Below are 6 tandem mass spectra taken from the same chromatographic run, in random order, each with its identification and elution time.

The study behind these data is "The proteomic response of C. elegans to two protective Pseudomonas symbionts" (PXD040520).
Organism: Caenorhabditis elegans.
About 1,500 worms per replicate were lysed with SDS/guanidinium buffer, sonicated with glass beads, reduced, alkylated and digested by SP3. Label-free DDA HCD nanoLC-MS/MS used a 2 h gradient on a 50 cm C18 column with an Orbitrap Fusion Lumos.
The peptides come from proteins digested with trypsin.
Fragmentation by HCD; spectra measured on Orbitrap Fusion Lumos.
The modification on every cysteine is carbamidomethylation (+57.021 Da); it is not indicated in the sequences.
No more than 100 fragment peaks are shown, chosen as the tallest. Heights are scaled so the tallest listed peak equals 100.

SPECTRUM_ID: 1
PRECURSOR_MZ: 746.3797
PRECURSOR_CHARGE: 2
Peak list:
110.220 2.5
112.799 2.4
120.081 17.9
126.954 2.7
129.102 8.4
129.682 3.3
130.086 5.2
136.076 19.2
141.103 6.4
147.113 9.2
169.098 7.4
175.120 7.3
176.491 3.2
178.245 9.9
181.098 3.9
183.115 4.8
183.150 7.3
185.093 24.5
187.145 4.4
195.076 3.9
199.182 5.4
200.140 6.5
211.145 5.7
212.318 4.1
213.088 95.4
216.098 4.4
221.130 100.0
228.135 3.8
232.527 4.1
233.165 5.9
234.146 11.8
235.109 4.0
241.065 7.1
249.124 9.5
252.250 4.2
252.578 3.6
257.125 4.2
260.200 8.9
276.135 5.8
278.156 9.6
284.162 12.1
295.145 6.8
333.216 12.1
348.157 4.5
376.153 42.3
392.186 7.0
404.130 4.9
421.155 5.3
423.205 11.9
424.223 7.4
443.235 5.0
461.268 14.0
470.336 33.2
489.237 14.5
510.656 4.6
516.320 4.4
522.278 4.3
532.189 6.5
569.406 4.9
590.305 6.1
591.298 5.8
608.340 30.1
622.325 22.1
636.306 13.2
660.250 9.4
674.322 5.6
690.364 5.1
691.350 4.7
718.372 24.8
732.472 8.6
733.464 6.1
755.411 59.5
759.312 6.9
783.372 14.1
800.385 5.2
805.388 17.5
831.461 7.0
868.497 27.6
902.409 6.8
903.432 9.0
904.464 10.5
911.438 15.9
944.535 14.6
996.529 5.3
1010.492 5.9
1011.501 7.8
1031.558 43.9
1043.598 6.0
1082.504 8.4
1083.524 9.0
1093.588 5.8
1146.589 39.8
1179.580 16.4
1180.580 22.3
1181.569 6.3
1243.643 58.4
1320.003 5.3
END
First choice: TFPDYLFFQVSK
Posterior probability: 99%
Ion assignments: imm. F 120.081 | y1-H2O 129.102 | y1-NH3 130.086 | imm. Y 136.076 | y1 147.113 | a2 221.130 | y2 234.146 | b2 249.124 | y3 333.216 | int. PDY 376.153 | int. DYL 392.186 | int. FFQ 423.205 | int. YLF 424.223 | y4 461.268 | int. PDYL 489.237 | y5 608.340 | y10 2+ 622.325 | int. PDYLF 636.306 | y6 755.411 | int. PDYLFF 783.372 | y7 868.497 | y8 1031.558 | y9 1146.589 | y10 1243.643
Eluted at 148.4 min

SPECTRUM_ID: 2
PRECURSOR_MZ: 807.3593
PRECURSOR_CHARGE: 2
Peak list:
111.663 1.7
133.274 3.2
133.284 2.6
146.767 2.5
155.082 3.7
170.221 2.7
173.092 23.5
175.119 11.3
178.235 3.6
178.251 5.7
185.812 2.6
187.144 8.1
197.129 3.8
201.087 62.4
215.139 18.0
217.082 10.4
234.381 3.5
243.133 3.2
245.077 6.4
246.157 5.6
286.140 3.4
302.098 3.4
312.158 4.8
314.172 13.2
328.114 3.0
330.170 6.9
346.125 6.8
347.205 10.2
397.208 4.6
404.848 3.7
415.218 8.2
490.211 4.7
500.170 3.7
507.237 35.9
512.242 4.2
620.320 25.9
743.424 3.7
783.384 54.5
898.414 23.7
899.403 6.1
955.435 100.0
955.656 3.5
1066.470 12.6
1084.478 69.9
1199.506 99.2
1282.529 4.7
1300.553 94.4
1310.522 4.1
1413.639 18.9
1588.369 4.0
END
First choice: AELTDEGDYICTAR
Posterior probability: 99%
Ion assignments: a2 173.092 | y1 175.119 | int. LT-CO 187.144 | int. LT-H2O 197.129 | b2 201.087 | int. LT 215.139 | int. TD 217.082 | int. EL 243.133 | int. DE 245.077 | y2 246.157 | int. DEG 302.098 | b3 314.172 | int. TDE-H2O 328.114 | int. TDE 346.125 | y3 347.205 | b4-H2O 397.208 | b4 415.218 | y4-NH3 490.211 | y4 507.237 | b5-H2O 512.242 | y5 620.320 | y6 783.384 | y7 898.414 | y8 955.435 | y9-H2O 1066.470 | y9 1084.478 | y10 1199.506 | y11 1300.553 | y12 1413.639
Eluted at 90.7 min

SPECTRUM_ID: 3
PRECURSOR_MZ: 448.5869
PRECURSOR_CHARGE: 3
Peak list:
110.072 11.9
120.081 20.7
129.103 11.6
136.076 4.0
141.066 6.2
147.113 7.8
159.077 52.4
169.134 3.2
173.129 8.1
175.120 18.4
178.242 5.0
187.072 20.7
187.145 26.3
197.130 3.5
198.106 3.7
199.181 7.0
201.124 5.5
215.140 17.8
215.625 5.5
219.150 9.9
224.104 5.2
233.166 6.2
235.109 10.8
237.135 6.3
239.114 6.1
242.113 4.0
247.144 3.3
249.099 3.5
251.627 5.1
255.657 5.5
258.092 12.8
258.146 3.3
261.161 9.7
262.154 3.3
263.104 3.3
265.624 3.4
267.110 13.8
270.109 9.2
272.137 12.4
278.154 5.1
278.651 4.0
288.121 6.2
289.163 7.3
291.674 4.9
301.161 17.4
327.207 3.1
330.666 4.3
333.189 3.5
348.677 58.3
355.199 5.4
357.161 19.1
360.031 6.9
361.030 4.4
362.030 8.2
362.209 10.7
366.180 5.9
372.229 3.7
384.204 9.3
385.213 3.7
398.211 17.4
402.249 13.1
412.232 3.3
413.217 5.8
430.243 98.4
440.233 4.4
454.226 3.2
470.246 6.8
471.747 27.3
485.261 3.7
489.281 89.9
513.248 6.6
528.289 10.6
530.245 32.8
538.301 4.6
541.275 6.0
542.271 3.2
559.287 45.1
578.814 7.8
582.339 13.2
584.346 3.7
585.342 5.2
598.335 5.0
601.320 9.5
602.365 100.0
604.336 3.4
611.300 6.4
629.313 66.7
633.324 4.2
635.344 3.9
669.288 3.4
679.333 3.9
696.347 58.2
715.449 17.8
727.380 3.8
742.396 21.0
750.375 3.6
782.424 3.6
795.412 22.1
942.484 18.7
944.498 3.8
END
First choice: SGKPCVIISLNR
Posterior probability: 99%
Ion assignments: y1 175.120 | b5 2+ 265.624 | y2-NH3 272.137 | y2 289.163 | int. PCV 357.161 | y3 402.249 | int. PCVI 470.246 | y4 489.281 | b5 530.245 | y5-NH3 585.342 | a6 601.320 | y5 602.365 | b6-H2O 611.300 | b6 629.313 | y6 715.449 | b7 742.396
Probably mixed in: DATLFVHEPASR, 3+, precursor 448.23. Ions: b2 187.072 | y2 262.154 | b3 288.121 | y3 333.189 | y4 430.243 | y5 559.287 | y6 696.347 | y7 795.412 | y8 942.484
Eluted at 80.8 min

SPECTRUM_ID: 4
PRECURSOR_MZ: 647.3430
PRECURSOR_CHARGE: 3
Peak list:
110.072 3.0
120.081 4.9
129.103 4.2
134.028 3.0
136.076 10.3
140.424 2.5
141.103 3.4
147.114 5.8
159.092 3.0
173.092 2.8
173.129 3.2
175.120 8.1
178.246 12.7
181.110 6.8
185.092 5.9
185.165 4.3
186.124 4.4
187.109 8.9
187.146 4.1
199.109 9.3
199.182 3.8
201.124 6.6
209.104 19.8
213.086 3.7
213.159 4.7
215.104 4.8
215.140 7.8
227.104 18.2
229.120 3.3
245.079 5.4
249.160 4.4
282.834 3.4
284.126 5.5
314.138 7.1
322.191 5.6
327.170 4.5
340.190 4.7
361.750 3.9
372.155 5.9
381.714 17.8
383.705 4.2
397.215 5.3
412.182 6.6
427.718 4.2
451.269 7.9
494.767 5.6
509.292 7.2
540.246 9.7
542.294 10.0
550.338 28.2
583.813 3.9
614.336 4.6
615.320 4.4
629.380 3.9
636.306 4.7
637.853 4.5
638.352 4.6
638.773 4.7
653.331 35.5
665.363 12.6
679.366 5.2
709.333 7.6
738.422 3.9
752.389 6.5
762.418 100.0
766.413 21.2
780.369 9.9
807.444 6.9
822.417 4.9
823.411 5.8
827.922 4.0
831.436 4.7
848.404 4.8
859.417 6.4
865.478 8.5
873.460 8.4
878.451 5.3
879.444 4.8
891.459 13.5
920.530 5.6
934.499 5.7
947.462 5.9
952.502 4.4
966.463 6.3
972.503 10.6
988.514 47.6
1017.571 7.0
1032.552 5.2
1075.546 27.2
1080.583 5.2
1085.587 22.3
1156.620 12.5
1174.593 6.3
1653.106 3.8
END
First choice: LPADQQLVSPEPDVYIR
Posterior probability: 99%
Ion assignments: imm. Y 136.076 | y1 175.120 | int. SP 185.092 | int. LV-CO 185.165 | int. VS 187.109 | int. PE-CO 199.109 | int. PD 213.086 | int. LV 213.159 | int. DV 215.104 | int. PE 227.104 | int. PAD 284.126 | int. SPE 314.138 | int. DQQ 372.155 | y6 2+ 381.714 | b4 397.215 | int. PADQ 412.182 | y3 451.269 | y8 2+ 494.767 | int. PADQQ 540.246 | y4 550.338 | b6-NH3 636.306 | b6 653.331 | y5 665.363 | a7 738.422 | y6 762.418 | b7 766.413 | b8 865.478 | y7-H2O 873.460 | y7 891.459 | b9-H2O 934.499 | b9 952.502 | y8 988.514 | b10-NH3 1032.552 | y9 1075.546 | y10-H2O 1156.620
Eluted at 118.6 min

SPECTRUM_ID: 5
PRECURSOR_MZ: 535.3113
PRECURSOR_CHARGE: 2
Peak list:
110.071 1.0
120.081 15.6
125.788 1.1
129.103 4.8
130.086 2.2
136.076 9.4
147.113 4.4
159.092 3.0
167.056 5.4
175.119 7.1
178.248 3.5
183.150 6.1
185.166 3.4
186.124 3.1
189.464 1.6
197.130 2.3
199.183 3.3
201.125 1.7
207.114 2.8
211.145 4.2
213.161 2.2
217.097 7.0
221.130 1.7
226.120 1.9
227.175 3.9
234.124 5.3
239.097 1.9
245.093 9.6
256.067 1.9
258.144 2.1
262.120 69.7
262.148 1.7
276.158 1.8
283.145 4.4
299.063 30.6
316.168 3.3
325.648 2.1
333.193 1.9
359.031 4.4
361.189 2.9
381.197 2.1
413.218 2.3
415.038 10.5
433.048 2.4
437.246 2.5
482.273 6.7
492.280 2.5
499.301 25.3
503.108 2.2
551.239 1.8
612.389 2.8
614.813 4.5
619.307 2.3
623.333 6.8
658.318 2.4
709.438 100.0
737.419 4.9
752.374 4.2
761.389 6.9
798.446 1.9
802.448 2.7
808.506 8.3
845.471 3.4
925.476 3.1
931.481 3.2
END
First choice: FNVPIPQVR
Posterior probability: 99%
Ion assignments: imm. F 120.081 | y1 175.119 | int. PI-CO 183.150 | int. VP 197.130 | int. PI 211.145 | int. PQ 226.120 | a2 234.124 | b2-NH3 245.093 | b2 262.120 | a3 333.193 | b3 361.189 | y4-NH3 482.273 | y4 499.301 | y5 612.389 | y6 709.438 | y7 808.506
Eluted at 112.8 min

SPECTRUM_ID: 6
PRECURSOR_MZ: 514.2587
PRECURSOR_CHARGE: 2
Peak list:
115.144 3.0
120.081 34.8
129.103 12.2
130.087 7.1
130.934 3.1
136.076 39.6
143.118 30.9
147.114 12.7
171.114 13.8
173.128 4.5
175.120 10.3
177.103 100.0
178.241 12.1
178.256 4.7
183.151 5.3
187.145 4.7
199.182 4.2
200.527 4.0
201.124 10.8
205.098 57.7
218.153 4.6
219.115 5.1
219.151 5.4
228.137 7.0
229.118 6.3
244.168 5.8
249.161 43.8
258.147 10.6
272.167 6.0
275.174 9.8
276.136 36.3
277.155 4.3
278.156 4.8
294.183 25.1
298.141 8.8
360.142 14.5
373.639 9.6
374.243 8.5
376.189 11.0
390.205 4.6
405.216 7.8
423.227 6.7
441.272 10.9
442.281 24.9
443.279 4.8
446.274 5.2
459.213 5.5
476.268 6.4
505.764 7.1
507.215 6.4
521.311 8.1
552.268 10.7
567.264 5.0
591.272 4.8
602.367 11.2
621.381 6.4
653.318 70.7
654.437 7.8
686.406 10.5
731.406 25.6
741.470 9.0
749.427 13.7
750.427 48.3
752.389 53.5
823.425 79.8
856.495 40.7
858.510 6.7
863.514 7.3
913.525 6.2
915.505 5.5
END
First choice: GFAVTEEFK
Posterior probability: 99%
Ion assignments: imm. F 120.081 | y1-H2O 129.103 | y1-NH3 130.087 | int. AV-CO 143.118 | y1 147.114 | int. AV 171.114 | int. VT-CO 173.128 | a2 177.103 | int. VT 201.124 | b2 205.098 | int. FA 219.115 | b3 276.136 | y2-NH3 277.155 | y2 294.183 | int. TEE 360.142 | y3-H2O 405.216 | y3 423.227 | int. VTEE 459.213 | int. TEEF 507.215 | y4 552.268 | y5 653.318 | y6 752.389 | y7 823.425
Eluted at 96.3 min